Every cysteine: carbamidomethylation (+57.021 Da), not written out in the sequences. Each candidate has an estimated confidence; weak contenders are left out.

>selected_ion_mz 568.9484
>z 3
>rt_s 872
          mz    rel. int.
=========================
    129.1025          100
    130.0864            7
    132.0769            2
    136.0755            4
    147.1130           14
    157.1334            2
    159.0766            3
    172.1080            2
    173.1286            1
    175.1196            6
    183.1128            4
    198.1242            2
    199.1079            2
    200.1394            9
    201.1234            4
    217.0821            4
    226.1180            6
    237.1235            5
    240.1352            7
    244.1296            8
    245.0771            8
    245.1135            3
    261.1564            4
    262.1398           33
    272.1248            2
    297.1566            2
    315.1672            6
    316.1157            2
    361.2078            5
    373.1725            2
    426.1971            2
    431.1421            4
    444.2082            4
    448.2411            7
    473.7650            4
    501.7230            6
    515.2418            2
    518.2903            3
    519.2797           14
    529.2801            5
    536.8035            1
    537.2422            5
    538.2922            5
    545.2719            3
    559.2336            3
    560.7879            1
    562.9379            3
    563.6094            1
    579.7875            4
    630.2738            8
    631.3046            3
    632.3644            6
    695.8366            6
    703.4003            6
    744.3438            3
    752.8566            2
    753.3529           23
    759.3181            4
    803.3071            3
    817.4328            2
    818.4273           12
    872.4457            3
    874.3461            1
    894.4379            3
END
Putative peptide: AKDEADEKDAIASVN[+0.9840]K (prob. 99%)
Calculated mass: 1703.8214 Da
Error: +1.2 ppm
Matched intensity: 80%
Bonds covered: 15 of 15
Organism: Photorhabdus laumondii
Observed mass: 1703.823 Da
Assignments: y1-H2O+ 129.1025 | y1-NH3+ 130.0864 | y1+ 147.1130 | internal AS 159.0766 | b2-NH3+ 183.1128 | b2+ 200.1394 | internal DE-CO 217.0821 | y2-H2O+ 244.1296 | internal DE 245.0771 | y2-NH3+ 245.1135 | y2+ 262.1398 | b3-H2O+ 297.1566 | b3+ 315.1672 | internal DEA 316.1157 | y3+ 361.2078 | internal KDE 373.1725 | b4-H2O+ 426.1971 | internal DEAD 431.1421 | b4+ 444.2082 | y4+ 448.2411 | y9++ 473.7650 | b9++ 501.7230 | b5+ 515.2418 | y5+ 519.2797 | y10-H2O++ 529.2801 | b10++ 537.2422 | y15+++ 545.2719 | b6+ 630.2738 | y6+ 632.3644 | y13++ 695.8366 | y7+ 703.4003 | y14-H2O++ 744.3438 | y14++ 753.3529 | b7+ 759.3181 | y8+ 818.4273

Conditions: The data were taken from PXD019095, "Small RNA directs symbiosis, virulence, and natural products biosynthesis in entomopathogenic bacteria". Organism(s): Photorhabdus laumondii. Enzymatic digestion was performed using trypsin. Data acquired on Q Exactive.